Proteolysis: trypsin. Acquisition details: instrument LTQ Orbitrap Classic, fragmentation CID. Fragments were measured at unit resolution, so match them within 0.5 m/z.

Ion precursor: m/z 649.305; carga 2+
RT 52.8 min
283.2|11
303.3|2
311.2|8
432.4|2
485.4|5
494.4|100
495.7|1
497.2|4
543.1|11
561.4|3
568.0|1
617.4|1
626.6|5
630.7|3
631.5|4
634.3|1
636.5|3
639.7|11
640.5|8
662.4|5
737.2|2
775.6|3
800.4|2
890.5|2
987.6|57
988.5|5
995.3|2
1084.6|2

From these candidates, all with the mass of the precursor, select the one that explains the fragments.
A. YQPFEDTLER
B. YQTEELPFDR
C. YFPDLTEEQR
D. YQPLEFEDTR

C, peptide YFPDLTEEQR.

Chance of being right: 0.99
Peak annotations: y8++ = 494.4 | y8 = 987.6 | a2 = 283.2 | b2 = 311.2 | y8 isotope = 988.5 | y5 = 662.4 | y8-H2O++ = 485.4 | y6 = 775.6 | y4 = 561.4 | b5 = 636.5 | y3 = 432.4 | y2 = 303.3